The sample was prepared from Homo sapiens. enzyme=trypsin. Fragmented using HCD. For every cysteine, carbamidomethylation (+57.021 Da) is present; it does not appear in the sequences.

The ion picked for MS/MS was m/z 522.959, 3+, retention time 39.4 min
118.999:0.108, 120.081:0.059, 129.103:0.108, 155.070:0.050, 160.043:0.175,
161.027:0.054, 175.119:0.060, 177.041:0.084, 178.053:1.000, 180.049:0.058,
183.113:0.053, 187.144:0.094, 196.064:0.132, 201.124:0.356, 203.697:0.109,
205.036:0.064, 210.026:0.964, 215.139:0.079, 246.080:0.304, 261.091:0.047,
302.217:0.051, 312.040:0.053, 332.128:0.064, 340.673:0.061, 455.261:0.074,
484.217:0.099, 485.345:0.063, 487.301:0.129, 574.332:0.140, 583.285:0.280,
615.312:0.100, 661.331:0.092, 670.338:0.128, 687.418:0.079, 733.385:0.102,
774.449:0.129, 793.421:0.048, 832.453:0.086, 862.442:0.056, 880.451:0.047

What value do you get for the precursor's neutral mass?
It comes to 1565.855 Da, via (m/z − 1.00728) × 3.

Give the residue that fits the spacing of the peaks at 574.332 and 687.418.
Gap of 113.086 observed, consistent with residue mass 113.084 for leucine or isoleucine (L/I).

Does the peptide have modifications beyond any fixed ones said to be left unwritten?
No, nothing to report.

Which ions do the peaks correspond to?
  175.119 y1 +R
  487.301 y4 +PSK
  574.332 y5 +S
  687.418 y6 +L
  774.449 y7 +S
  484.217 b4
  583.285 b5 +V
  340.673 b6++ +P
  793.421 b7 +L
  880.451 b8 +S
  862.442 b8-H2O

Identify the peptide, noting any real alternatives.
1) RPDDVPLSLSPSKR, very high, 99%